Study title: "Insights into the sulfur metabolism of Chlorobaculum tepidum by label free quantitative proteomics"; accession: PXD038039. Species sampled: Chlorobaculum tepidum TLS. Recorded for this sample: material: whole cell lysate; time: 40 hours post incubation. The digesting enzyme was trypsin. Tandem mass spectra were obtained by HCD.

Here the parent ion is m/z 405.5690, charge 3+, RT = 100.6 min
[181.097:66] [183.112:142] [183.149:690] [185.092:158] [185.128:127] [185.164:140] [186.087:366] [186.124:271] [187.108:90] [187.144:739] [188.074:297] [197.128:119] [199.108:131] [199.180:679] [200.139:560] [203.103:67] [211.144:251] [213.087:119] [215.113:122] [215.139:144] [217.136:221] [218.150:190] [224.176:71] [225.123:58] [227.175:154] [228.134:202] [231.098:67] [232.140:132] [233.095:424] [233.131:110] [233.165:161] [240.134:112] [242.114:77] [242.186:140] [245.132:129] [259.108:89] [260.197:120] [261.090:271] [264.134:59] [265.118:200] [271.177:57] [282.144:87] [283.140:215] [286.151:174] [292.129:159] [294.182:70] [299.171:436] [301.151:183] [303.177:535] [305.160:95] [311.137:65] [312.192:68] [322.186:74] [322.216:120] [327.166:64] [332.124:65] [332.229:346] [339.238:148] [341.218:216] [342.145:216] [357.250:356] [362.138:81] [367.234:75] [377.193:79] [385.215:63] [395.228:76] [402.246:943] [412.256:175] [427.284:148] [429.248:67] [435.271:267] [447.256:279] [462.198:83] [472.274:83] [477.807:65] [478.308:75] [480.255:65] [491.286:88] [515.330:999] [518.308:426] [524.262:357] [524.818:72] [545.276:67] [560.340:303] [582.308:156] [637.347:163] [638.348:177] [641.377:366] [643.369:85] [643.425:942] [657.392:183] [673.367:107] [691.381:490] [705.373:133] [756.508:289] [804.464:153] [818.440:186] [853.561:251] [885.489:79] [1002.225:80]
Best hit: METPIKIVAGR, probability 99%
Mods: none | Elemental formula: C53H95N15O15S | Calculated mass: 1213.6853 Da | Backbone bonds with an ion: 8 of 10 | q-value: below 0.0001 | Protein match: Ribose-phosphate pyrophosphokinase (prs, Q8KCQ2) | Organism: Chlorobaculum tepidum | Measured neutral mass: 1213.685 Da | Order taken from the database: M1-E2, G10-R11
Fragment annotation: 215.113 = y2-NH3 | 228.134 = internal VAG | 232.140 = y2 | 233.095 = a2 | 261.090 = b2 | 286.151 = y3-NH3 | 294.182 = internal TPI-H2O | 303.177 = y3 | 312.192 = internal TPI | 322.216 = y6(2+) | 339.238 = internal PIK | 362.138 = b3 | 385.215 = y4-NH3 | 402.246 = y4 | 427.284 = y8(2+) | 477.807 = y9(2+) | 478.308 = y9(2+) 13C | 515.330 = y5 | 643.425 = y6 | 756.508 = y7 | 853.561 = y8
Further peaks fit a co-eluting peptide: LINAIMLDGKK, 3+, precursor 405.91. Ions: 227.175 = b2 | 332.229 = y3 | 341.218 = b3 | 412.256 = b4 | 447.256 = y4 | 560.340 = y5 | 691.381 = y6 | 804.464 = y7